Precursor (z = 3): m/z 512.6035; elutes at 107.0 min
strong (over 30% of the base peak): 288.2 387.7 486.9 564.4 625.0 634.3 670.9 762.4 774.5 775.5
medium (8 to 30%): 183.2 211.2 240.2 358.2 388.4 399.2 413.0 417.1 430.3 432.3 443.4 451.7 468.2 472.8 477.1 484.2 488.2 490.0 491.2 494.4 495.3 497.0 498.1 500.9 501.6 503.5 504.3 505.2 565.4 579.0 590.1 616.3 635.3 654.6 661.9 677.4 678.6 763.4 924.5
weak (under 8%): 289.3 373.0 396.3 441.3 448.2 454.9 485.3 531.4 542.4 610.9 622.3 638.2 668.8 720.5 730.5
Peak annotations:
| m/z | ion |
|---|---|
| 288.2 | y2 |
| 564.4 | y4 |
| 677.4 | y5 |
| 774.5 | y6 |
| 387.7 | y6 2+ |
| 451.7 | y7 2+ |
| 590.1 | y9 2+ |
| 358.2 | b3 |
| 505.2 | b4 |
| 634.3 | b5 |
| 762.4 | b6 |
| 430.3 | b7 2+ |
| 486.9 | b8 2+ |
| 625.0 | b10 2+ |
| 399.2 | y3-H2O |
| 565.4 | y4 13C |
| 635.3 | b5 13C |
| 678.6 | y5 13C |
| 763.4 | b6 13C |
| 775.5 | y6 13C |
Candidate peptides: {"M(ox)LD(-h2o)FEKPLFEIR": "90%"}
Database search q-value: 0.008 | Taxon: Staphylococcus aureus | Precursor neutral mass: 1534.789 Da

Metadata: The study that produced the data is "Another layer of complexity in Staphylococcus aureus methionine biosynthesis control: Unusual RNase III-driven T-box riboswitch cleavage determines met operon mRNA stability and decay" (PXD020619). The sample was sourced from Staphylococcus aureus subsp. aureus str. Newman. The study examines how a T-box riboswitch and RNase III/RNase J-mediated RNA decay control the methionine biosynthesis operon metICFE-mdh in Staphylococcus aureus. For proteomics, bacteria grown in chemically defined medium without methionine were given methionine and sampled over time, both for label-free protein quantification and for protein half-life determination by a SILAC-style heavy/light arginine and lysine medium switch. Experimental condition: strain: Newman; material: cells; medium: chemically defined medium without methionine; treatment: methionine addition after methionine deprivation; dose: 10 mM methionine; time: 60 min after methionine addition; method: Orbitrap Elite, label-free. The enzyme used for digestion was trypsin. Precursor fragmentation: CID. Fragment masses are of low resolution, good to about 0.5 m/z.